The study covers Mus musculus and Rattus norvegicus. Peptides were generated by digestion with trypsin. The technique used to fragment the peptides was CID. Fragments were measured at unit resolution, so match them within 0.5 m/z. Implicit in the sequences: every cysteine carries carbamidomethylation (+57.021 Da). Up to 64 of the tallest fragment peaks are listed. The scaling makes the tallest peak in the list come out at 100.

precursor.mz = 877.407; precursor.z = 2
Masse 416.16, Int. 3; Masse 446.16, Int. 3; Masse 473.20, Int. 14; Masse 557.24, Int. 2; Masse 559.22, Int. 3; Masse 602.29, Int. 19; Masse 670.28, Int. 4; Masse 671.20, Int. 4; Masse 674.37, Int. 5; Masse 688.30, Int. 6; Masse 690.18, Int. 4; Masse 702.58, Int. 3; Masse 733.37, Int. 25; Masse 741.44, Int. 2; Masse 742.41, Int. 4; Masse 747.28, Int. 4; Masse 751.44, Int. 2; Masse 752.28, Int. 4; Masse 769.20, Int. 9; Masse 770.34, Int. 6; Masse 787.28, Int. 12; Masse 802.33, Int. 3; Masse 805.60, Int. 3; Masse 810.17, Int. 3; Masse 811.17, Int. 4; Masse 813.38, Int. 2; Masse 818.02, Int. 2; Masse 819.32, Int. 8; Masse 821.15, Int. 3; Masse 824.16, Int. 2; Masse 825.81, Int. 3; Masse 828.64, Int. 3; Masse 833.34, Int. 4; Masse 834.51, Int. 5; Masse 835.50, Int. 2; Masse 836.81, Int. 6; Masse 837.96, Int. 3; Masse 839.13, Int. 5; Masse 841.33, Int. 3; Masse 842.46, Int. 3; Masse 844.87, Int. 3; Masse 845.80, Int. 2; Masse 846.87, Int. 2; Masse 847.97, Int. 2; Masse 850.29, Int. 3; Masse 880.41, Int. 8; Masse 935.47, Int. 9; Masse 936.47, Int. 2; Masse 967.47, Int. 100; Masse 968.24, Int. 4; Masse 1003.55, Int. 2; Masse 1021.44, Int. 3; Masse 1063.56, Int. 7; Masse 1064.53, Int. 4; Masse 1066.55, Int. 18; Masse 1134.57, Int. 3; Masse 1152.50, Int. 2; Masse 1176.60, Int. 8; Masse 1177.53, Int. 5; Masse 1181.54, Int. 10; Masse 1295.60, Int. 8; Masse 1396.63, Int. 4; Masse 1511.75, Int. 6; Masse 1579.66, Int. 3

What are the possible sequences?
#1 LEDTNDVSFMEGGALR | 0.99

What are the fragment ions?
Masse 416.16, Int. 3 y4; Masse 446.16, Int. 3 unknown; Masse 473.20, Int. 14 y5; Masse 557.24, Int. 2 unknown; Masse 559.22, Int. 3 unknown; Masse 602.29, Int. 19 y6; Masse 670.28, Int. 4 b6-H2O; Masse 671.20, Int. 4 b6-NH3; Masse 674.37, Int. 5 unknown; Masse 688.30, Int. 6 b6; Masse 690.18, Int. 4 unknown; Masse 702.58, Int. 3 unknown; Masse 733.37, Int. 25 y7; Masse 741.44, Int. 2 unknown; Masse 742.41, Int. 4 unknown; Masse 747.28, Int. 4 unknown; Masse 751.44, Int. 2 unknown; Masse 752.28, Int. 4 unknown; Masse 769.20, Int. 9 b7-H2O; Masse 770.34, Int. 6 unknown; Masse 787.28, Int. 12 b7; Masse 802.33, Int. 3 unknown; Masse 805.60, Int. 3 unknown; Masse 810.17, Int. 3 unknown; Masse 811.17, Int. 4 unknown; Masse 813.38, Int. 2 unknown; Masse 818.02, Int. 2 unknown; Masse 819.32, Int. 8 unknown; Masse 821.15, Int. 3 unknown; Masse 824.16, Int. 2 unknown; Masse 825.81, Int. 3 unknown; Masse 828.64, Int. 3 unknown; Masse 833.34, Int. 4 unknown; Masse 834.51, Int. 5 unknown; Masse 835.50, Int. 2 unknown; Masse 836.81, Int. 6 unknown; Masse 837.96, Int. 3 unknown; Masse 839.13, Int. 5 unknown; Masse 841.33, Int. 3 unknown; Masse 842.46, Int. 3 unknown; Masse 844.87, Int. 3 unknown; Masse 845.80, Int. 2 unknown; Masse 846.87, Int. 2 unknown; Masse 847.97, Int. 2 unknown; Masse 850.29, Int. 3 unknown; Masse 880.41, Int. 8 y8; Masse 935.47, Int. 9 unknown; Masse 936.47, Int. 2 unknown; Masse 967.47, Int. 100 y9; Masse 968.24, Int. 4 unknown; Masse 1003.55, Int. 2 unknown; Masse 1021.44, Int. 3 b9; Masse 1063.56, Int. 7 unknown; Masse 1064.53, Int. 4 unknown; Masse 1066.55, Int. 18 y10; Masse 1134.57, Int. 3 unknown; Masse 1152.50, Int. 2 b10; Masse 1176.60, Int. 8 unknown; Masse 1177.53, Int. 5 unknown; Masse 1181.54, Int. 10 y11; Masse 1295.60, Int. 8 y12; Masse 1396.63, Int. 4 y13; Masse 1511.75, Int. 6 y14; Masse 1579.66, Int. 3 b15

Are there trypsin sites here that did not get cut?
There are none.

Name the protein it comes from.
Metal transporter CNNM2 (Cnnm2, Q3TWN3, Mus musculus), residues 79 to 94 (other genes whose proteins hold it: 1).